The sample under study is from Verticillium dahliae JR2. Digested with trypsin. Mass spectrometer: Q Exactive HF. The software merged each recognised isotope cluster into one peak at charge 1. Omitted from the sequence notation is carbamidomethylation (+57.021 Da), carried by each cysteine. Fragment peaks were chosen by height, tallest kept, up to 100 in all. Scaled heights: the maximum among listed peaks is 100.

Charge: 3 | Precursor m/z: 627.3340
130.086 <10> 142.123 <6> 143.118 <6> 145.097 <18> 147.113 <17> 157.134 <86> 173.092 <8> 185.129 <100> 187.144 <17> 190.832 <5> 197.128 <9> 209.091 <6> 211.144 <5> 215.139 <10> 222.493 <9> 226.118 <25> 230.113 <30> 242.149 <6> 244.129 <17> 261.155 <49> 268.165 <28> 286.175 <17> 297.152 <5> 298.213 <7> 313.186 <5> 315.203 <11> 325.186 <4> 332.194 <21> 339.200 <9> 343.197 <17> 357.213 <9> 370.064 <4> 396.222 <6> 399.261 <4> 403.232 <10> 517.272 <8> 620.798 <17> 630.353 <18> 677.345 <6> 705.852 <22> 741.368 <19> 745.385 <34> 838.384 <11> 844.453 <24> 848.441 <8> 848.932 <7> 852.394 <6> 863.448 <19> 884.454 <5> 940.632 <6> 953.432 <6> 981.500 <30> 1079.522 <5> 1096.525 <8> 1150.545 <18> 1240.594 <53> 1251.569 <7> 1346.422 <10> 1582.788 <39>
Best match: IAITAGIGSDHVDLNAANK, probability 99%
PTMs: none
Theoretical neutral mass: 1878.9799 Da
Error: +0.1 ppm
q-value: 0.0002
Precursor neutral mass: 1878.980 Da
Order taken from the database: I1-A2, G8-S9
Peak identities:
mz,ion
147.113,y1 +K
261.155,y2 +N
332.194,y3 +A
403.232,y4 +A
517.272,y5 +N
630.353,y6 +L
745.385,y7 +D
844.453,y8 +V
981.500,y9 +H
1096.525,y10 +D
1240.594,y12 +GS
620.798,y12^2+
677.345,y13^2+ +I
705.852,y14^2+ +G
741.368,y15^2+ +A
1582.788,y16 +T
848.441,y17^2+ +I
185.129,b2 +IA
298.213,b3 +I
399.261,b4 +T
130.086,y1-NH3
244.129,y2-NH3
1079.522,y10-NH3
157.134,a2
145.097,internal TA-CO
173.092,internal TA
187.144,internal IT-CO
197.128,internal IT-H2O
215.139,internal IT
230.113,internal TAG
242.149,internal AGI
268.165,internal AIT-H2O
286.175,internal AIT
343.197,internal ITAG
357.213,internal AITA